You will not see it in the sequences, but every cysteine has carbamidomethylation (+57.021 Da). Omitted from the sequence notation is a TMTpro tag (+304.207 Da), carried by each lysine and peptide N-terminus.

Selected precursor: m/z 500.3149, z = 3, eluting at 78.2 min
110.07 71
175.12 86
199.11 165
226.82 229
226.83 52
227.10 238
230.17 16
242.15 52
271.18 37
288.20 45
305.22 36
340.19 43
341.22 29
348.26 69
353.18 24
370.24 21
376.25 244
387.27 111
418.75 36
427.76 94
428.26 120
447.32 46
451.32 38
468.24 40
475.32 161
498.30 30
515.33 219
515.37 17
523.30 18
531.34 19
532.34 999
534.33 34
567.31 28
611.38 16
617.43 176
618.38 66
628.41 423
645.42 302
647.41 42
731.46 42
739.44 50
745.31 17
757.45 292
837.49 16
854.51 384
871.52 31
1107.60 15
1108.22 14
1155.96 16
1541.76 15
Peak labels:
175.12 → y1
288.20 → y2
387.27 → y3
515.33 → y4
628.41 → y5
757.45 → y6
854.51 → y7
427.76 → y7^2
376.25 → b1
475.32 → b2
532.34 → b3
645.42 → b4
871.52 → b6
271.18 → y2-17
370.24 → y3-17
498.30 → y4-17
611.38 → y5-17
739.44 → y6-18
418.75 → y7-18^2
348.26 → a1
447.32 → a2
617.43 → a4
199.11 → int(PE-28)
227.10 → int(PE)
242.15 → int(IQ)
340.19 → int(LPE)
341.22 → int(IQV)
468.24 → int(PEIQ)
567.31 → int(PEIQV)
305.22 → cleaved tag
Top hit: AVGLPEIQVIR, 99%
PTMs: only the fixed ones; Chemical formula: C62[13C]7H120N16[15N]2O18; Calculated mass: 1497.9204 Da; Error: +1.7 ppm; Intensity explained: 84%; Bond coverage: 10 of 10

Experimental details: Enzyme used for proteolysis: trypsin. The spectra were recorded on Orbitrap Fusion Lumos.